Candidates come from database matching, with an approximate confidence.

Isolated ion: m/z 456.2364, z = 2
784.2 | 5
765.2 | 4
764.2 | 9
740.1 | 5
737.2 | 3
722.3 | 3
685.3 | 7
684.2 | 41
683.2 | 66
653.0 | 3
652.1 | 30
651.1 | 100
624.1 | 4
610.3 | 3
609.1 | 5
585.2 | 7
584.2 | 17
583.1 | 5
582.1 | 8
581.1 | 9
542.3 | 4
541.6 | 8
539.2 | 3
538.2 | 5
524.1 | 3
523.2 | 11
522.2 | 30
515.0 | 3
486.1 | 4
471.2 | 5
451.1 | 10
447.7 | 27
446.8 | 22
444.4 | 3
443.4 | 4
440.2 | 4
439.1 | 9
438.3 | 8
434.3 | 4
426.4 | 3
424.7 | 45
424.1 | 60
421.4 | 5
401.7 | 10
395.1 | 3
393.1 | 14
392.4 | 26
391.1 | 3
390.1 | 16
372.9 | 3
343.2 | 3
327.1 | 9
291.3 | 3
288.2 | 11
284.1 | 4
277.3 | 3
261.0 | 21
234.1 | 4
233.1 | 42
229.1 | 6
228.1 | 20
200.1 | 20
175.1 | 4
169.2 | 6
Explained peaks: y1 +R at 175.1; y2 +L at 288.2; y3 +Y at 451.1; y4 +A at 522.2; y5 +E at 651.1; y6 +I at 764.2; b2 +M(+15.99)I at 261.0; b3 +E at 390.1; b5 +AY at 624.1; b6 +L at 737.2; a2 at 233.1; b3 iso1 at 391.1; y4 iso1 at 523.2; y5 iso1 at 652.1; y6 iso1 at 765.2
Potential peptides: {"M(+15.99)IEAYLR": "99%"}
PTMs: oxidation on M1
Calculated monoisotopic mass: 910.4582 Da
Explained intensity: 35%
Cleavages seen: 6 of 6
Measured neutral mass: 910.458 Da

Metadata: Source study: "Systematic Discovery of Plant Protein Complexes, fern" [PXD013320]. Material from Ceratopteris richardii was analysed. Experimental condition: run type: fraction series; material: frond extract; extract: native extract, size exclusion chromatography. The protein sample was treated with trypsin for digestion. What were the spectra measured on? Orbitrap Fusion. Fragment m/z values are accurate only to about 0.5.